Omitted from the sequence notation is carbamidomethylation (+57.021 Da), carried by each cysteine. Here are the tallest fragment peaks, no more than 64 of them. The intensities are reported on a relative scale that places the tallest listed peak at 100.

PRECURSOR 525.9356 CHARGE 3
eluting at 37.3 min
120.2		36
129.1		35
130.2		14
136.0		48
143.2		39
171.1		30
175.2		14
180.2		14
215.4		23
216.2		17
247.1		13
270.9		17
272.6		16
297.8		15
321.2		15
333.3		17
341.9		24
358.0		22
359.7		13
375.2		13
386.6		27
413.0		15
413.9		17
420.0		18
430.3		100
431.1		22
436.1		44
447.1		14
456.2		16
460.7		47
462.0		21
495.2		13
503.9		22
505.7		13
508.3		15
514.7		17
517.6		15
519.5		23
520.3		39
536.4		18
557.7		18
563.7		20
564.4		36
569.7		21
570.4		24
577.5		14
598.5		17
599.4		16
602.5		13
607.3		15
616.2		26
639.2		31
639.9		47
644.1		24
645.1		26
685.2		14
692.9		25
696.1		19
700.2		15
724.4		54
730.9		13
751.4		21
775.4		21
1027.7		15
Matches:
1) KGLSYSDNFKFNR - high, 99%
Modifications: none | Formula: C71H106N20O21 | Calculated monoisotopic mass: 1574.7841 Da | Matched intensity: 31% | Backbone bonds with an ion: 9 of 12 | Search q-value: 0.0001 | Source protein: ETC complex I subunit (BK022_03090, A0A1S1P4B8) | Protein positions: 85-97 | Taxon: Methylorubrum extorquens | Order taken from the database: S4-Y5, S6-D7, N8-F9
Peak annotations: {"b11+++": 430.3, "y12++": 724.4, "imm Y": 136.0, "y3": 436.1, "prec-H2O+++": 520.3, "y4": 564.4, "imm F": 120.2, "y10++": 639.2, "b7": 751.4, "y11++": 696.1, "y8++": 514.7, "y1": 175.2}

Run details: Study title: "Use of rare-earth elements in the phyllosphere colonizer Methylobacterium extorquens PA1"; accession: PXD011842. Taxon: Methylorubrum extorquens PA1. Experimental condition: strain: PA1; material: bacterial cells; setting: in planta (Arabidopsis thaliana phyllosphere). Cleavage enzyme: trypsin. Fragmentation was carried out by HCD, with Orbitrap Fusion as the instrument. Fragments were measured at unit resolution, so match them within 0.5 m/z.